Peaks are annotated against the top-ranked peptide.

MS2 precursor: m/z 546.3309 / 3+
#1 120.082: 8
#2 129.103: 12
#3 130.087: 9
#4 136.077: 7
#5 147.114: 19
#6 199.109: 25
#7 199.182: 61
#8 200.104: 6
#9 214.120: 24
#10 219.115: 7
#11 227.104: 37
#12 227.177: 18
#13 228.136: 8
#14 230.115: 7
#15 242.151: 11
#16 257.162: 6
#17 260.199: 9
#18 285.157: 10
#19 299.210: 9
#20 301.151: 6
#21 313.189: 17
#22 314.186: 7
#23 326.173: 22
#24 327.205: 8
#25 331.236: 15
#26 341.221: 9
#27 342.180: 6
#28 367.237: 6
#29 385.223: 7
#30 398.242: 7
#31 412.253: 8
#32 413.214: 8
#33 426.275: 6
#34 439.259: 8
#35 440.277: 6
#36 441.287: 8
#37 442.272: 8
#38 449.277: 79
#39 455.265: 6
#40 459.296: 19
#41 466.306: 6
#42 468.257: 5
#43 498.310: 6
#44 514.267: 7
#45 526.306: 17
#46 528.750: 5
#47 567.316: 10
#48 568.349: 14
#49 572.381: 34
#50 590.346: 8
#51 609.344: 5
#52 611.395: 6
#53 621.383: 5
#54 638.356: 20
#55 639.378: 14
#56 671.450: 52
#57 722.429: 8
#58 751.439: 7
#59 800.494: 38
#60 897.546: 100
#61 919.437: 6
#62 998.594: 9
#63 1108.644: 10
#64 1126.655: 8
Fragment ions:
147.114	y1 +K
260.199	y2 +L
331.236	y3 +A
459.296	y4 +Q
572.381	y5 +L
671.450	y6 +V
800.494	y7 +E
897.546	y8 +P
449.277	y8²⁺
998.594	y9 +T
1126.655	y11 +GA
227.177	b2 +LL
341.221	b4 +GG
568.349	b7 +VAG
129.103	y1-H2O
130.087	y1-NH3
441.287	y4-H2O
442.272	y4-NH3
1108.644	y11-H2O
590.346	y12-H2O²⁺
722.429	b9-H2O
199.182	a2
199.109	internal TP
200.104	internal QA
214.120	internal GGV
227.104	internal PE
228.136	internal LGG
230.115	internal GAT
242.151	internal LQ
285.157	internal GGVA
301.151	internal AGAT
313.189	internal LQA
326.173	internal PEV
327.205	internal LGGV
426.275	internal LQAL
439.259	internal PEVL
567.316	internal PEVLQ
638.356	internal PEVLQA
Top hit: LLGGVAGATPEVLQALK - very strong, 99%
Modifications: none | Molecular formula: C74H129N19O22 | Precursor mass error: +9.1 ppm | Matched intensity: 80% | Bond coverage: 13 of 16 | Source protein: Arylsulfatase A (ARSA, P15289) | Position in protein: 441-457 | Taxon: Homo sapiens | Measured neutral mass: 1635.971 Da | Residues the ladder does not order: V5-A6

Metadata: The specimen is from Homo sapiens. The method of fragmentation was HCD.